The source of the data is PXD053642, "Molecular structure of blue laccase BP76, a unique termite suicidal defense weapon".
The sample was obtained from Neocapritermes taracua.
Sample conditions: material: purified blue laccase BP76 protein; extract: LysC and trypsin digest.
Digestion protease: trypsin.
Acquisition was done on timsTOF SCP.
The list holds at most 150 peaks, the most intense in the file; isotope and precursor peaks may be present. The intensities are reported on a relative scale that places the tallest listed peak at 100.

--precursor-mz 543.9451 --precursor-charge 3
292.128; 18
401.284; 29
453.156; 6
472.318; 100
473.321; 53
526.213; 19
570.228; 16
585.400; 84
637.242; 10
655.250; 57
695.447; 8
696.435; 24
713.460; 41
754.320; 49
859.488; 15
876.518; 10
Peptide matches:
  PSPDEEVYQLALLR (firm)
Elemental formula: C73H116N18O24
Theoretical neutral mass: 1628.8410 Da
Matched intensity: 94%
Backbone bonds with an ion: 7 of 13
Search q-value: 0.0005
Protein: Laccase BP76 (A0A0S3AND7)
Location: 356-369
Measured neutral mass: 1628.813 Da
Termini: one end was not made by the enzyme
Order taken from the database: P1-E5, L12-R14
Annotation: 401.28 = y_3; 472.32 = y_4; 585.40 = y_5; 713.46 = y_6; 876.52 = y_7; 526.21 = b_5; 655.25 = b_6; 754.32 = b_7; 696.44 = y_6-NH3; 859.49 = y_7-NH3; 637.24 = b_6-H2O; 292.13 = YQ internal; 473.32 = y_4 isotope